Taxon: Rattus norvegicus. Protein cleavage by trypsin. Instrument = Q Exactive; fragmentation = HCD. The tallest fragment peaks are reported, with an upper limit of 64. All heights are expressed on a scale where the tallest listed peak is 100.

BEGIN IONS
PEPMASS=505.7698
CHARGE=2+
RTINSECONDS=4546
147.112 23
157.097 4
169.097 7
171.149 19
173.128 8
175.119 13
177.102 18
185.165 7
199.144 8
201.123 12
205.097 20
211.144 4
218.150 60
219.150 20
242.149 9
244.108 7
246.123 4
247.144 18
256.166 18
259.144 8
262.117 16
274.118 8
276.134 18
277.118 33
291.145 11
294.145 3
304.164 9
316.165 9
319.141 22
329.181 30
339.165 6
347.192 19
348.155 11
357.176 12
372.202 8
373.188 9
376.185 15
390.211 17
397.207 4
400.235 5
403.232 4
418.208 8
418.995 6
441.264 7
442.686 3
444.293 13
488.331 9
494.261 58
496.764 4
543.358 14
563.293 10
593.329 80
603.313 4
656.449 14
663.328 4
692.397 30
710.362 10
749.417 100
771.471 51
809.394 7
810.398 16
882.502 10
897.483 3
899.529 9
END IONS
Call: GGFGVVFEAK (prob. 99%)
Mods: none
Molecular formula: C48H71N11O13
Error: +1.7 ppm
Matched intensity: 67%
Source protein: Eukaryotic translation initiation factor 2-alpha kinase 3 (Eif2ak3, Q9Z1Z1)
Taxon: Rattus norvegicus
Measured neutral mass: 1009.525 Da
Order not fixed by the main ion series: G1-F3
Identified fragments: 147.112 -> y1, 157.097 -> int. GV, 171.149 -> int. VV-CO, 177.102 -> int. GF-CO, 199.144 -> int. VV, 201.123 -> y2-NH3, 205.097 -> int. GF, 218.150 -> y2, 219.150 -> int. VF-CO, 244.108 -> b3-H2O, 247.144 -> int. VF, 256.166 -> int. GVV, 262.117 -> b3, 277.118 -> int. FE, 291.145 -> a4, 304.164 -> int. FGV, 319.141 -> b4, 329.181 -> y3-H2O, 347.192 -> y3, 348.155 -> int. FEA, 376.185 -> int. VFE, 390.211 -> a5, 403.232 -> int. FGVV, 418.208 -> b5, 494.261 -> y4, 496.764 -> precursor-H2O(2+), 593.329 -> y5, 692.397 -> y6, 749.417 -> y7